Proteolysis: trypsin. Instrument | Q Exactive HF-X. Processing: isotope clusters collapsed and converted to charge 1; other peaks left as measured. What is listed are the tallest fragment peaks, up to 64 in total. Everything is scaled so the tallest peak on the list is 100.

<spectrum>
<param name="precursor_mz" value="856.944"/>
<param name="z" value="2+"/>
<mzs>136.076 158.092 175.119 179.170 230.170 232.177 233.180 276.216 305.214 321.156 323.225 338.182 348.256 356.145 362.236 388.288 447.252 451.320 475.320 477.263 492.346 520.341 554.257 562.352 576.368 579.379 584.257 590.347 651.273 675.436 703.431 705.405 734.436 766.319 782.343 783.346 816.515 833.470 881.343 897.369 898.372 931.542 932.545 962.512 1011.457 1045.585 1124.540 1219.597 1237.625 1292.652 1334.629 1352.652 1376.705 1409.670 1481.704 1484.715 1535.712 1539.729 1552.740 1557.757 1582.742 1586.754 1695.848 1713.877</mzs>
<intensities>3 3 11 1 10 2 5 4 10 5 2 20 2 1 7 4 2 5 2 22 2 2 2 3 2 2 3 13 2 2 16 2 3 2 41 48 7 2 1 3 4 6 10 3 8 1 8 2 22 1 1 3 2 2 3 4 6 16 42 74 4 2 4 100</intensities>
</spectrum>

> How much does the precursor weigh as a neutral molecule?
The value is 1711.873 Da, the product of (m/z − 1.00728) and 2.

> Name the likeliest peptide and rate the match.
#1 [+304.2071]-GDIIIDGGNSEYR, 99%

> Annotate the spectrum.
y7 = 782.343; b2 = 477.263; y2 = 338.182; b4 = 703.431; b3 = 590.347; y1 = 175.119; intact tag = 305.214; b5 = 816.515; b1 = 362.236; b6 = 931.542; y2-NH3 = 321.156; y1-NH3 = 158.092; y8 = 897.369; a3 = 562.352; imm. Y = 136.076; y4 = 554.257; y5-NH3 = 651.273; a4 = 675.436; y11-NH3 = 1219.597; b8 = 1045.585; y12-NH3 = 1334.629